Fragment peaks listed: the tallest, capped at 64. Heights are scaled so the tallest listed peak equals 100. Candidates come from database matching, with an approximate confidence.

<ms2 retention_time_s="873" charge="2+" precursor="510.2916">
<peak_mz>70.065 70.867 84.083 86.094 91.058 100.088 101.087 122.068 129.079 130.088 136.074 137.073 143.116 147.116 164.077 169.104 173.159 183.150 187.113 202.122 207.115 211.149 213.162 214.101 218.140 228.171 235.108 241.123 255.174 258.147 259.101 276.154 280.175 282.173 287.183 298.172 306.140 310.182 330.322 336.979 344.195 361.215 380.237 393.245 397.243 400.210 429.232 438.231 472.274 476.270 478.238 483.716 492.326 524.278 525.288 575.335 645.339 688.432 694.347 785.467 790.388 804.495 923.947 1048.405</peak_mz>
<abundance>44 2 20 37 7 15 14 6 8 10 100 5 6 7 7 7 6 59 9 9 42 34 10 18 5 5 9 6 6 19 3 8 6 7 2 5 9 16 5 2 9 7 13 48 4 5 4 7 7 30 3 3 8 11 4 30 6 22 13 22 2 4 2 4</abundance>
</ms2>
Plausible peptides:
1) YAPIVSIEK [almost certain]
Modifications: none; Formula: C48H78N10O14; Mass error: -1.2 ppm; Explained intensity: 54%; Bond coverage: 6 of 8; Protein match: Tubulin alpha chain (LOC724291, A0A7M7MT55); Position in protein: 255-263; Protein's organism: Apis mellifera; Observed mass: 1018.569 Da
Peak labels: Imm-P 70.065 | Imm-K-NH3 84.083 | Imm-L/I 86.094 | y1-NH3 130.088 | Imm-Y 136.074 | y1 147.116 | a2 207.115 | int. IV 213.162 | b2 235.108 | y2-H2O 258.147 | y2 276.154 | y7^2 393.245 | int. PIVS 397.243 | int. VSIE 429.232 | y4 476.270 | y5 575.335 | y6 688.432 | y7 785.467

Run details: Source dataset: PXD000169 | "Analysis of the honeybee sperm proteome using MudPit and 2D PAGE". Organism(s): Apis mellifera. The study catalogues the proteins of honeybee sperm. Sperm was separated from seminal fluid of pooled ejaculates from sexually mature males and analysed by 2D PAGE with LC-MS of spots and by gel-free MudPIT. The digestion used trypsin.